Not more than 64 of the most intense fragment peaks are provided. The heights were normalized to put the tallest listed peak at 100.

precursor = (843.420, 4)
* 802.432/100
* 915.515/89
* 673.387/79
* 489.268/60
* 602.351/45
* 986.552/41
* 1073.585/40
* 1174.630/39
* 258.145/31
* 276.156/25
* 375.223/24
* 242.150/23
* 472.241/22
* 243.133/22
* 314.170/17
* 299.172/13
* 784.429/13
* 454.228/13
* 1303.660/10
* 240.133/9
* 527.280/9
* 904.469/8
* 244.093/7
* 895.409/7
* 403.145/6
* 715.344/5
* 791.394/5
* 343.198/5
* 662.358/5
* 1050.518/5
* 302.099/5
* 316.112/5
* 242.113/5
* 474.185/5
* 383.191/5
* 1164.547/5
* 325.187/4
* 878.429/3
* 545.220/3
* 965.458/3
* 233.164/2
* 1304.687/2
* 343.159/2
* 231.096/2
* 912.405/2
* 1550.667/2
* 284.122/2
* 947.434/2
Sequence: AVATED(cam)AQSYAEKEGLSFIETSALEALNVEK
Certainty: 0.55
Other contenders: AVATEDAQSYAEKE(cam)GLSFIETSALEALNVEK, probability 0.05; AVATEDAQSYAE(cam)KEGLSFIETSALEALNVEK, probability 0.05
Same sequence; the site is what is uncertain.
Neutral mass: 3369.651 Da
Assignments under the best match:
802.43,y7
915.52,y8
673.39,y6
489.27,y4
602.35,y5
986.55,y9
1073.59,y10
1174.63,y11
258.15,y2-18
276.16,y2
375.22,y3
242.15,b3
472.24,b5
243.13,int IE
314.17,int ALE
299.17,int ALN
454.23,b5-18
244.09,int D(cam)A
895.41,b17-18^2
403.15,int TED(cam)
343.20,b4
302.10,int ED(cam)
474.19,int ATED(cam)
325.19,b4-18
343.16,int NVE
231.10,int TE
912.41,b9-18

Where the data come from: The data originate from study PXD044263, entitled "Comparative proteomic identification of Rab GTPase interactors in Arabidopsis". The biological source of the sample is Arabidopsis thaliana. Experimental condition: strain: Col-0; material: roots; treatment: naphthyl acetic acid; dose: 5 µM; time: 3 days after treatment (17 days growth); medium: 0.3x Murashige and Skoog, 1% sucrose, liquid; extract: anti-GFP co-immunoprecipitation of crosslinked microsomes. Digestion protease: trypsin. Which instrument? Q Exactive.